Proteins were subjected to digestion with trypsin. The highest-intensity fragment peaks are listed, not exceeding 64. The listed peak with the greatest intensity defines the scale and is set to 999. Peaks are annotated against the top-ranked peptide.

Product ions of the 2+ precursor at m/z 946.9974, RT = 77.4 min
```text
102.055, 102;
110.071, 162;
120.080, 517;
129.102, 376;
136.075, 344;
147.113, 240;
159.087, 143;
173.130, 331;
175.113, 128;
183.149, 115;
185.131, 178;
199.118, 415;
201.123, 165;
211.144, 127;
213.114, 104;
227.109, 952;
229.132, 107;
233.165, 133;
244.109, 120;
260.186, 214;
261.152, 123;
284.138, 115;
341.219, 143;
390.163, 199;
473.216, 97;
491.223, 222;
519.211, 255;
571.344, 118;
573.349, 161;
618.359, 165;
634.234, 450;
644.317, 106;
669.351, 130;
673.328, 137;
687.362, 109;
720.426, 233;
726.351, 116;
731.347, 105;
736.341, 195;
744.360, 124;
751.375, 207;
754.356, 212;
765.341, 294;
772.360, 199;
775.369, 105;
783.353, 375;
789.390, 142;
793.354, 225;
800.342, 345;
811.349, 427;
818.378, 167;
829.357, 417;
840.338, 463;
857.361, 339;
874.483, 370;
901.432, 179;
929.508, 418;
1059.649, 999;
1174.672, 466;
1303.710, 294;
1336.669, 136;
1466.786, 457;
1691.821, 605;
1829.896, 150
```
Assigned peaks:
- imm. E, 102.055
- imm. F, 120.080
- y1-18, 129.102
- imm. Y, 136.075
- y1, 147.113
- a2, 173.130
- b2, 201.123
- int PEY, 390.163
- int PEYE, 519.211
- int PEYED, 634.234
- y9, 1059.649
- y10, 1174.672
- y11, 1303.710
- y12, 1466.786
Suggested sequence: SLPEYEDPEIFSLIIK
Posterior probability: 0.90
Modified residues: none
Calculated mass: 1891.9819 Da
Error: -0.9 ppm
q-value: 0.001
Order not shown by the fragments: S1-L2, P3-E4, P8-I15